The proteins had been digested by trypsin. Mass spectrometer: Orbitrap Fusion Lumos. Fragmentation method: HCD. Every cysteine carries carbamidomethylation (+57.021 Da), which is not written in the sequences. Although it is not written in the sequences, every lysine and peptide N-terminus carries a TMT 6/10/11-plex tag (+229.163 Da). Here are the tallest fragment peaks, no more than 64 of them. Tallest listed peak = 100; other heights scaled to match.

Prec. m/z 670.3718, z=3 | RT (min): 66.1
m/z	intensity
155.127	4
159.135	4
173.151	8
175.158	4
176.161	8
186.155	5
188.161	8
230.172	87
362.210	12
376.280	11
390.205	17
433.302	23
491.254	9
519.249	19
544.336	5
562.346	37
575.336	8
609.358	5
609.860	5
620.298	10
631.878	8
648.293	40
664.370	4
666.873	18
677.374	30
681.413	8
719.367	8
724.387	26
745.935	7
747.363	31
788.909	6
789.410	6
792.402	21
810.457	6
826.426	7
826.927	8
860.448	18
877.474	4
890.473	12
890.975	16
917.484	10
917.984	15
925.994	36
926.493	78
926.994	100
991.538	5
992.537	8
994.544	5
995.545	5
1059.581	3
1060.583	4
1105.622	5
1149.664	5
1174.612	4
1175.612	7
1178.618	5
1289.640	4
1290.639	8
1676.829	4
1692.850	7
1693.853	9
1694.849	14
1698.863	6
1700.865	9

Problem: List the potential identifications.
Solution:
- CEEVIKDDEGK	secure, 99%

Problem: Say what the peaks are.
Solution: y1 +K at 376.28, y2 +G at 433.30, y3 +E at 562.35, y4 +D at 677.37, y5 +D at 792.40, y6 +K at 1149.66, y6++ at 575.34, y7++ +I at 631.88, y8++ +V at 681.41, y9++ +E at 745.94, y10++ +E at 810.46, b1 +C at 390.21, b2 +E at 519.25, b3 +E at 648.29, b4 +V at 747.36, b5 +I at 860.45, b6++ +K at 609.36, b7++ +D at 666.87, b8++ +D at 724.39, b9++ +E at 788.91, y3-H2O at 544.34, a1 at 362.21, a2 at 491.25, a3 at 620.30, a4 at 719.37, prec-H2O+++ at 664.37, whole tag at 230.17, b6++ M+1 at 609.86, b9++ M+1 at 789.41

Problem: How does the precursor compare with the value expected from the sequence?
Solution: Since the calculated m/z is 670.3658, the error works out to +9.0 ppm.

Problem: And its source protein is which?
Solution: Glutamine--tRNA ligase (glnS, B8G0E0), residues 419 to 429.

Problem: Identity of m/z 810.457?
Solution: The annotation at m/z 810.457 is y10++, which stands for the last 10 residues (EEVIKDDEGK), charge 2+.